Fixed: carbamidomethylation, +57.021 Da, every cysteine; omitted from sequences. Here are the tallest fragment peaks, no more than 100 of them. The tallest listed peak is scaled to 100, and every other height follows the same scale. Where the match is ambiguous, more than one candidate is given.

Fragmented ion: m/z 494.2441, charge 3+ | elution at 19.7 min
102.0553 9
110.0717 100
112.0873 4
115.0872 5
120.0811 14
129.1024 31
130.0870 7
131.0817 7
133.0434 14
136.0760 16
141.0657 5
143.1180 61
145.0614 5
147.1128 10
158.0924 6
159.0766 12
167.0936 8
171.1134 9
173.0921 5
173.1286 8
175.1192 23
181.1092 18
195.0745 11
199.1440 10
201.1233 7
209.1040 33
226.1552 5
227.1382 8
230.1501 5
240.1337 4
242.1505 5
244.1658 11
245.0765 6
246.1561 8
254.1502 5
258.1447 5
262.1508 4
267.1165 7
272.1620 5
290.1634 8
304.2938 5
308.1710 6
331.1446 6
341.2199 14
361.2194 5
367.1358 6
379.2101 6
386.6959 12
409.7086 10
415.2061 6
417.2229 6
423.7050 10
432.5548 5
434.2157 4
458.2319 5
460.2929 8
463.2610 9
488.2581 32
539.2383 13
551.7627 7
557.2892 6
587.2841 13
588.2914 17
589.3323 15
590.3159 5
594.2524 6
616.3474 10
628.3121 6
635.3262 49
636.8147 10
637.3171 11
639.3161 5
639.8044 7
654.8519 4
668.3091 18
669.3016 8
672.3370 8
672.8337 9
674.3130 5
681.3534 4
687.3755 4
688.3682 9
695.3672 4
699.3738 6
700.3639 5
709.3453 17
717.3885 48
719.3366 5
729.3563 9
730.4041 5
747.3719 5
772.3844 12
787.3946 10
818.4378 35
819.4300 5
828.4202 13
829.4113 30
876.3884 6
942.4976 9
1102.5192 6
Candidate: HAVACLGHFAQNR
Confidence: secure, 99%
Modified residues: only the fixed ones | Monoisotopic mass: 1479.7154 Da | Explained intensity: 44% | Bonds covered: 11 of 12 | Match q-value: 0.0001 | Species: Toxoplasma gondii | Precursor neutral mass: 1479.710 Da | Order not shown by the fragments: Q11-N12
Annotation:
m/z 175.1192: y1
m/z 417.2229: y3
m/z 488.2581: y4
m/z 635.3262: y5
m/z 772.3844: y6
m/z 386.6959: y6++
m/z 829.4113: y7
m/z 415.2061: y7++
m/z 942.4976: y8
m/z 1102.5192: y9
m/z 551.7627: y9++
m/z 587.2841: y10++
m/z 636.8147: y11++
m/z 672.3370: y12++
m/z 209.1040: b2
m/z 308.1710: b3
m/z 379.2101: b4
m/z 539.2383: b5
m/z 709.3453: b7
m/z 423.7050: b8++
m/z 158.0924: y1-NH3
m/z 628.3121: y11-NH3++
m/z 290.1634: b3-H2O
m/z 181.1092: a2
m/z 681.3534: a7
m/z 242.1505: AVA internal
m/z 331.1446: VAC internal
m/z 110.0717: immonium H
m/z 112.0873: immonium R-NH3
m/z 120.0811: immonium F
m/z 133.0434: immonium C(cam)
m/z 637.3171: y11++ M+1
m/z 672.8337: y12++ M+1

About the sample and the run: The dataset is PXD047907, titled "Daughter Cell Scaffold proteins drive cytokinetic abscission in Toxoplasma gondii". This sample is of Toxoplasma gondii GT1 origin. Sample details: material: tachyzoites. The digesting enzyme was trypsin. Spectra from Q Exactive.